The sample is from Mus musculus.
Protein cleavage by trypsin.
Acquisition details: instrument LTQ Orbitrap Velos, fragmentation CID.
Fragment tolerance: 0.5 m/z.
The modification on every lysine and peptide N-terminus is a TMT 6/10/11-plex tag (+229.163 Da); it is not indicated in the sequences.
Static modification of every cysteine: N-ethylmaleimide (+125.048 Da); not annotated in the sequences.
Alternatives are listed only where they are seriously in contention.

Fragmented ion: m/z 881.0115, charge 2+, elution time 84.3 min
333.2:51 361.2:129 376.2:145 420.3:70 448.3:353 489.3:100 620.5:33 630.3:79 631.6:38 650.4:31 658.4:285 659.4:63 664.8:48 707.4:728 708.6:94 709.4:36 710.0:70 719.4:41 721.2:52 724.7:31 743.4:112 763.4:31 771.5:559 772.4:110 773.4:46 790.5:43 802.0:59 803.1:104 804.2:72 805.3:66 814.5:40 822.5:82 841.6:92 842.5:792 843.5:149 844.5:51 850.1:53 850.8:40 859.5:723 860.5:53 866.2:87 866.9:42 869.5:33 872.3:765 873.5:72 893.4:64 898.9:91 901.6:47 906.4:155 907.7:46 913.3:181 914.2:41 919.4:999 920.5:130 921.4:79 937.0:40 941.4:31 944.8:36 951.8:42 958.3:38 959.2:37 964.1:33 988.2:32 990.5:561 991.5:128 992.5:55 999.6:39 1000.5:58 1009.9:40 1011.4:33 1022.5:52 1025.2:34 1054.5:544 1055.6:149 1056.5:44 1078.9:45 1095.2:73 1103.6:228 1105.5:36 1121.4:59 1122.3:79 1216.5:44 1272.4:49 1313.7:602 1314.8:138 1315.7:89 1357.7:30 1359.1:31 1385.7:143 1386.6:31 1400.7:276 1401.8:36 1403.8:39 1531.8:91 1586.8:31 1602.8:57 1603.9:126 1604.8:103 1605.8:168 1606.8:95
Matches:
#1 MSPLLAPDSMLK [99%]
Molecular formula: C73[13C]8H139N15[15N]2O21S2
Error: +5.8 ppm
Explained intensity: 65%
Cleavages seen: 10 of 11
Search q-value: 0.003
From protein: Hormone-sensitive lipase (Lipe, P54310)
Residues: 670-681
Organism: Mus musculus
Cleavage: one end was not made by the enzyme
Identified fragments:
333.2  a1
361.2  b1
376.2  y1
420.3  a2
448.3  b2
489.3  y2
620.5  y3
630.3  a4
658.4  b4
659.4  b4+i
707.4  y4
708.6  y4+i
743.4  a5
771.5  b5
772.4  b5+i
822.5  y5
842.5  b6
843.5  b6+i
872.3  p-18^2
919.4  y6
920.5  y6+i
990.5  y7
991.5  y7+i
1054.5  b8
1055.6  b8+i
1103.6  y8
1313.7  y10
1314.8  y10+i
1357.7  a11
1385.7  b11
1386.6  b11+i
1400.7  y11
1401.8  y11+i